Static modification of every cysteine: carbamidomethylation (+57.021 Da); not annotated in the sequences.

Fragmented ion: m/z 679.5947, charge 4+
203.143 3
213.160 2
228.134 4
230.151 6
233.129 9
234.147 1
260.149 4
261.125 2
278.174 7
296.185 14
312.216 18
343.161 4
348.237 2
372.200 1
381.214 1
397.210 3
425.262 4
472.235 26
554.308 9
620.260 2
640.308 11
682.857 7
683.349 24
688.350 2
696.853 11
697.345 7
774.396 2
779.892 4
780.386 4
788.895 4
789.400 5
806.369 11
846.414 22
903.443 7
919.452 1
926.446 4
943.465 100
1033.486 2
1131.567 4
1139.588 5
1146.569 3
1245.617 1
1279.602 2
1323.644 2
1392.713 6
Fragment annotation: 425.262 -> y3 +LHR, 554.308 -> y4 +E, 683.349 -> y5 +E, 846.414 -> y6 +Y, 943.465 -> y7 +P, 472.235 -> y7²⁺, 1139.588 -> y9 +PV, 230.151 -> b2 +TK, 1279.602 -> b11, 640.308 -> b11²⁺, 1392.713 -> b12 +L, 696.853 -> b12²⁺, 788.895 -> b14²⁺ +PS, 926.446 -> y7-NH3, 688.350 -> b12-NH3²⁺, 779.892 -> b14-H2O²⁺, 780.386 -> b14-NH3²⁺, 228.134 -> internal NL, 233.129 -> internal PY-CO, 261.125 -> internal PY, 381.214 -> internal PSPV, 789.400 -> b14²⁺ isotope
Best match: TKVDEKVDYSNLPSPVPYEELHR
Certainty: fairly confident
Chemical formula: C121H187N31O40; Precursor mass error: -2.0 ppm; Intensity explained: 71%; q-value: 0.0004; Observed mass: 2714.350 Da

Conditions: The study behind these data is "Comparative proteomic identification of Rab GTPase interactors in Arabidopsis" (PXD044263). Species: Arabidopsis thaliana. Recorded for this sample: strain: Col-0; material: roots; treatment: naphthyl acetic acid; dose: 5 µM; time: 3 days after treatment (17 days growth); medium: 0.3x Murashige and Skoog, 1% sucrose, liquid; extract: anti-GFP co-immunoprecipitation of crosslinked microsomes. Proteolytic enzyme: trypsin. Instrument = Q Exactive.